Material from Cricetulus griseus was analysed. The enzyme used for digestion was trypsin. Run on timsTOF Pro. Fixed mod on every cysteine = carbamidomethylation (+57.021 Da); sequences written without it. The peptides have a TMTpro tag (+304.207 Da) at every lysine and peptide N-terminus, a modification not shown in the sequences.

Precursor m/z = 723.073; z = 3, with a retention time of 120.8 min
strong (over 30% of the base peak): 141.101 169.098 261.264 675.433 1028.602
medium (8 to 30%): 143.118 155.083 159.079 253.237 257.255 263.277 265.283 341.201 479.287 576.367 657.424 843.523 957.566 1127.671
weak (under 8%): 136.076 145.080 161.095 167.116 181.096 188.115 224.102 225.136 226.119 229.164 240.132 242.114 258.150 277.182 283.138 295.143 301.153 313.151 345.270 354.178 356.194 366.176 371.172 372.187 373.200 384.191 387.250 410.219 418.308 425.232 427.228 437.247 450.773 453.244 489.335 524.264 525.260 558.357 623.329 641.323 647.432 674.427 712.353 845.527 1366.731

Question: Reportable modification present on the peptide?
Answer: No modification to report.

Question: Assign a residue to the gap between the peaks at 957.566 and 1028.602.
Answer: The gap is 71.036, which matches alanine (A), residue mass 71.037.

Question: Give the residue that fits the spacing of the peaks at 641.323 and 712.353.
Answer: Gap: 71.030 | Match: alanine (A) | Residue mass: 71.037

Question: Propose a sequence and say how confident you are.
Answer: LASVPAGGAVAVSAAPGSAAPAA
Estimated confidence: 99%

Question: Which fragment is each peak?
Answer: [(641.323, "y(8)"), (712.353, "y(9) +A"), (489.335, "b(2) +LA"), (576.367, "b(3) +S"), (675.433, "b(4) +V"), (843.523, "b(6) +PA"), (957.566, "b(8) +GG"), (1028.602, "b(9) +A"), (1127.671, "b(10) +V"), (240.132, "y(3)-H2O"), (558.357, "b(3)-H2O"), (657.424, "b(4)-H2O"), (224.102, "internal PGS-H2O"), (226.119, "internal PAG"), (242.114, "internal PGS"), (283.138, "internal PAGG"), (313.151, "internal APGS"), (354.178, "internal PAGGA"), (453.244, "internal PAGGAV")]

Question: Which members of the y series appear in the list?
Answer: y8 and y9.

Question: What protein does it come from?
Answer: Large ribosomal subunit protein P2 (Rplp2, G3I3H2), residues 62 to 84.

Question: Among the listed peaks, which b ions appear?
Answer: b2, b3, b4, b6, b8, b9 and b10.